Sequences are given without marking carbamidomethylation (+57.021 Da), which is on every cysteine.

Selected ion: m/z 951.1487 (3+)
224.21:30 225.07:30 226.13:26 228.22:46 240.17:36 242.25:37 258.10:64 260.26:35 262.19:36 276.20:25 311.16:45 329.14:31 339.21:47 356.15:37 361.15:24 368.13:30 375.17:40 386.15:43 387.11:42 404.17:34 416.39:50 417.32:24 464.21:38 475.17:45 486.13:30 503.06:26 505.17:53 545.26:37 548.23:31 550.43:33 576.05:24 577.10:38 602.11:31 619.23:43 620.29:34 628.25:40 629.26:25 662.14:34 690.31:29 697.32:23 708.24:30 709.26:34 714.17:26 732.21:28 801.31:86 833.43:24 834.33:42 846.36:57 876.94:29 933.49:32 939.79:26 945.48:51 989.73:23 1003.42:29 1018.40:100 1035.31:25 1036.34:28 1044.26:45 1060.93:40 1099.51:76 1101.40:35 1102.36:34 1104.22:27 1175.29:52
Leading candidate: KINFFDTTLRDGEQSPGVNLNTQEK (prob. 99%)
PTMs: none
Chemical formula: C123H195N35O43
Mass error: +3.3 ppm
Source protein: 2-isopropylmalate synthase (leuA, P94565)
Marked peaks:
m/z 276.20: y2
m/z 404.17: y3
m/z 505.17: y4
m/z 619.23: y5
m/z 732.21: y6
m/z 846.36: y7
m/z 945.48: y8
m/z 1099.51: y10
m/z 1044.26: y19^2
m/z 1101.40: y20^2
m/z 1175.29: y21^2
m/z 242.25: b2
m/z 356.15: b3
m/z 833.43: b14^2
m/z 876.94: b15^2
m/z 1003.42: b18^2
m/z 1060.93: b19^2
m/z 224.21: b2-18
m/z 486.13: b4-17

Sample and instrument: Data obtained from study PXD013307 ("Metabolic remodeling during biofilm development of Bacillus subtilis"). Source species: Bacillus subtilis subsp. subtilis NCIB 3610 = ATCC 6051 = DSM 10. Cell pellets lysed in 6 M guanidine HCl with heating, methanol precipitation, reduction/alkylation (TCEP/CAA) in urea, overnight trypsin digestion, Strata-X desalting; peptides analysed by nanoLC-MS/MS on Orbitrap instruments. Experimental condition: strain: NCIB 3610; material: pellicle biofilm cells; time: 32 h. Digestion was done with trypsin. The experiment used HCD for fragmentation. Fragment m/z values are accurate only to about 0.5.